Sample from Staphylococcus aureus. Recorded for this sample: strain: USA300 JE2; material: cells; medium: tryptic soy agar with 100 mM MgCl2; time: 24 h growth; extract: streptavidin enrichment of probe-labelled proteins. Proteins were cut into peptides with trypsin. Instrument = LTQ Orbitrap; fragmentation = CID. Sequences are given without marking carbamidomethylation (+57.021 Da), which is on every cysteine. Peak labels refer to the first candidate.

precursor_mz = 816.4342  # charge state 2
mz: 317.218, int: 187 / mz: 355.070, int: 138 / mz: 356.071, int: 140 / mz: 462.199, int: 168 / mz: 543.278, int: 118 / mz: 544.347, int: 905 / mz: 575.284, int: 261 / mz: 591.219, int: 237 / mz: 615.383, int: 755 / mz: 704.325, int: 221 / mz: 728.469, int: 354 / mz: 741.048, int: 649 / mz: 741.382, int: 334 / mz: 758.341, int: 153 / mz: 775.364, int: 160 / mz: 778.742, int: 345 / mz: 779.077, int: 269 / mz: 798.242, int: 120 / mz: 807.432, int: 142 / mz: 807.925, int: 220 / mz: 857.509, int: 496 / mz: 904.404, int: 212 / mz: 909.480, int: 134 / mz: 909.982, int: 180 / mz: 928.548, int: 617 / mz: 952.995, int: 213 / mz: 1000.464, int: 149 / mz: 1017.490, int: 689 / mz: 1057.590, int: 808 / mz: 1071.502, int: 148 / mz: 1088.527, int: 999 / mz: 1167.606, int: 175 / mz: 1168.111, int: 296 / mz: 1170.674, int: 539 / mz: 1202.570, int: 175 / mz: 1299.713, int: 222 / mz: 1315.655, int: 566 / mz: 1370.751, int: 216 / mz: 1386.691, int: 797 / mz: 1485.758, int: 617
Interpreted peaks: 1088.527 [b10] | 544.347 [y5] | 1057.590 [y10] | 1386.691 [b13] | 615.383 [y6] | 1017.490 [b9] | 928.548 [y9] | 1485.758 [b14] | 1315.655 [b12] | 1170.674 [y11] | 857.509 [y8] | 728.469 [y7] | 575.284 [b5] | 1299.713 [y12] | 704.325 [b6] | 807.925 [precursor-NH3++] | 1370.751 [y13] | 904.404 [b8] | 317.218 [y3] | 1202.570 [b11] | 462.199 [b4] | 775.364 [b7] | 758.341 [b7-NH3] | 1000.464 [b9-NH3] | 1071.502 [b10-NH3] | 807.432 [precursor-H2O++]
Sequence: NFAEIEAEIANLAVK
ID confidence: very high, 99%
Close rivals: n/a
Modifications: none
Intensity explained: 76%
Bonds covered: 13 of 14
From protein: Dihydrolipoyllysine-residue succinyltransferase component of 2-oxoglutarate dehydrogenase complex (odhB, Q99U75)
Position in protein: 307-321
Species: Staphylococcus aureus
Observed mass: 1630.854 Da